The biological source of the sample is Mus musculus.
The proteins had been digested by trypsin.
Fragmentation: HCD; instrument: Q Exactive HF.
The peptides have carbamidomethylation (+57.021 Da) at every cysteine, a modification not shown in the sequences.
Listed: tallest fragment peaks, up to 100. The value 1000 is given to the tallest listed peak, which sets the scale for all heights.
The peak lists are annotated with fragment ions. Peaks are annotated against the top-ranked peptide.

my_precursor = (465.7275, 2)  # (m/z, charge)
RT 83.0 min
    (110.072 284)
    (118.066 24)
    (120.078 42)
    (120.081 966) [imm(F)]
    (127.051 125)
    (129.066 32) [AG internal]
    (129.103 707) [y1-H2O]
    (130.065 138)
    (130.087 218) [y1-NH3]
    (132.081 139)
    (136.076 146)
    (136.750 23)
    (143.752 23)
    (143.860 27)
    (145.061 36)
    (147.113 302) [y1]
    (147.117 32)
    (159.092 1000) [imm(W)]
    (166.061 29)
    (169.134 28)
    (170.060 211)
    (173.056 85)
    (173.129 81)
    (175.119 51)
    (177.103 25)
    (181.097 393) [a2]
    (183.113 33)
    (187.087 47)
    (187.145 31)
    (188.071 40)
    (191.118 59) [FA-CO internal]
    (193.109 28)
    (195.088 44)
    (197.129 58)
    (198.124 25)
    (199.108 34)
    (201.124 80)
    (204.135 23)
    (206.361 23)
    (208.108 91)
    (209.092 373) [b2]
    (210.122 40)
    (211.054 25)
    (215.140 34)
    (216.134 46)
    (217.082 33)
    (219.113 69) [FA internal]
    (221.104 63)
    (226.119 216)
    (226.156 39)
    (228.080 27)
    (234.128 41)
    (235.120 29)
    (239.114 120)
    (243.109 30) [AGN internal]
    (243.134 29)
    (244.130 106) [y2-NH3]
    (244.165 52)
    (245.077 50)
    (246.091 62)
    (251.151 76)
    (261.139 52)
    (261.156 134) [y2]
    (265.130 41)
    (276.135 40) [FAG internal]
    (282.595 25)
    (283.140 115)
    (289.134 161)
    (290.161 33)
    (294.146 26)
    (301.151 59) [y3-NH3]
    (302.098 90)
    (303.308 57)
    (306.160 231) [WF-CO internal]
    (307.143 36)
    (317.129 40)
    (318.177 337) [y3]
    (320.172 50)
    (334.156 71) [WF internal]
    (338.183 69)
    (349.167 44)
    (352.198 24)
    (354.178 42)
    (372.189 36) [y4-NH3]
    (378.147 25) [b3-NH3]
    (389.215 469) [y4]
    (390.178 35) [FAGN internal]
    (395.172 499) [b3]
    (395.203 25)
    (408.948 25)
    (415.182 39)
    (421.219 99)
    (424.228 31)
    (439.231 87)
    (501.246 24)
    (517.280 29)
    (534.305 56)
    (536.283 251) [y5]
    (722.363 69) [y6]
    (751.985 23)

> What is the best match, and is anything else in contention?
* (pyro)-QPWFAGNK: near certain

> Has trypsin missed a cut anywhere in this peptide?
Zero missed sites.

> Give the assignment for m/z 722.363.
For m/z 722.363, the assignment is y6: the last 6 residues (WFAGNK), charge 1+.

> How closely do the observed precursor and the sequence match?
Error +1.0 ppm vs. calculated m/z 465.7271.